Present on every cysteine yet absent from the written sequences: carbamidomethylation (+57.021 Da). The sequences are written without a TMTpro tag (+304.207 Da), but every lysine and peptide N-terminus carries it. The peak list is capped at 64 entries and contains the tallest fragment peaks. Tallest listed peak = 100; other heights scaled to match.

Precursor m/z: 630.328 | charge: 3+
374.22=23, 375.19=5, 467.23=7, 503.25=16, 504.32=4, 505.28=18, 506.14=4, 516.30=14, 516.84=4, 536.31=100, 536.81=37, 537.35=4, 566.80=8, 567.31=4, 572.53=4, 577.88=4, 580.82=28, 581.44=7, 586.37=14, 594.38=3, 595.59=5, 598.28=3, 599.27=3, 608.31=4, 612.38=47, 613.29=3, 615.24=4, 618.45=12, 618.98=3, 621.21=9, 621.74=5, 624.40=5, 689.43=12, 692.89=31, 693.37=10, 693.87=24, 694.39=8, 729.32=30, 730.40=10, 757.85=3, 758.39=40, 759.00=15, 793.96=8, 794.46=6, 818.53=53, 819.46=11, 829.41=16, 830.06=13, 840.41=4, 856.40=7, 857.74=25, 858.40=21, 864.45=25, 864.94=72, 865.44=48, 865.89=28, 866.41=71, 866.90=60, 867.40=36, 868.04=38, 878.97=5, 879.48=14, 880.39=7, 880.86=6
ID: AEIAEGREPEEAAGR 99%
Calculated monoisotopic mass: 1887.9611 Da
From protein: Putative drug exporters of the RND superfamily (KY5_0283c, A0A291Q0P6)
Species: Streptomyces formicae
Order taken from the database: A1-E2, G6-R7, P9-E10, G14-R15
Annotated peaks: y4 374.22, y4 M+1 375.19, y5 503.25, y5 M+1 504.32, b2 505.28, b2 M+1 506.14, b7²⁺ 516.30, y10²⁺ 536.31, b8²⁺ 580.82, y6-NH3 615.24, b3 618.45, b4 689.43, y13²⁺ 692.89, y7 729.32, y7 M+1 730.40, b11²⁺ 758.39, b12²⁺ 793.96, b5 818.53, b5 M+1 819.46, b13²⁺ 829.41, y8-H2O 840.41, y8 858.40

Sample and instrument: In terms of species, the sample is from Streptomyces formicae. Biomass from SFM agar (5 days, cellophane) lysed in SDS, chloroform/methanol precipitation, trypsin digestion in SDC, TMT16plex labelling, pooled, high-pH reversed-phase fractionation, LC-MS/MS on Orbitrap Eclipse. Cleaved with trypsin. The peptide ions were fragmented by CID; the mass spectrometer was Orbitrap Eclipse. Fragments were measured at unit resolution, so match them within 0.5 m/z.